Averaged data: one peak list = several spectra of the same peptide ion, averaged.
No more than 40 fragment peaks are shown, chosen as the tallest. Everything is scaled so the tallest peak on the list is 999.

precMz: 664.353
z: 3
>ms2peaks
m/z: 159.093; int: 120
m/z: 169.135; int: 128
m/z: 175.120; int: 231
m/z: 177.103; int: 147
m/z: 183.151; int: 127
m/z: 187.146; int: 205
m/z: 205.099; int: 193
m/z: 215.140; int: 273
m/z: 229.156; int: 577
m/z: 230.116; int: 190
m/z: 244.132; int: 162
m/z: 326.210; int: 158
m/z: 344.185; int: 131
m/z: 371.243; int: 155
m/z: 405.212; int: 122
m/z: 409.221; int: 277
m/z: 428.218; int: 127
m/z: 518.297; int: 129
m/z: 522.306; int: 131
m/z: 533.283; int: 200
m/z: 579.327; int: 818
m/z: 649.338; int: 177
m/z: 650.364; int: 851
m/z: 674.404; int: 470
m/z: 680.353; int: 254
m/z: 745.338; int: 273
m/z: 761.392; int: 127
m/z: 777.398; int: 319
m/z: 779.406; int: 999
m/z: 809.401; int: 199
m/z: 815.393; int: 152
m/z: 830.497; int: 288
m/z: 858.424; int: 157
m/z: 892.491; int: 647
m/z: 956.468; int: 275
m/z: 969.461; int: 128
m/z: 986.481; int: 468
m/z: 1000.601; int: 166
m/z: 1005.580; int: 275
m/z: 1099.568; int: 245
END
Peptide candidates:
#1 KDLS(carb)EELQILEAGLFSR, very strong, 99%
Calculated mass: 1990.0371 Da | Matched intensity: 53% | Source protein: DNA-directed RNA polymerase subunit beta (rpoB, P0A8V2) | Position in protein: 958-974 | Order not shown by the fragments: K1-D2, L3-E6, F15-S16
Marked peaks:
175.12  y1
244.13  b2
405.21  internal GLFS
409.22  y3
522.31  y4
579.33  y5
650.36  y6
745.34  b6
761.39  y7-H2O
779.41  y7
858.42  b7
892.49  y8
969.46  b8-NH3
986.48  b8
1005.58  y9
1099.57  b9

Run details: Organism(s): Escherichia coli. These are HCD spectra.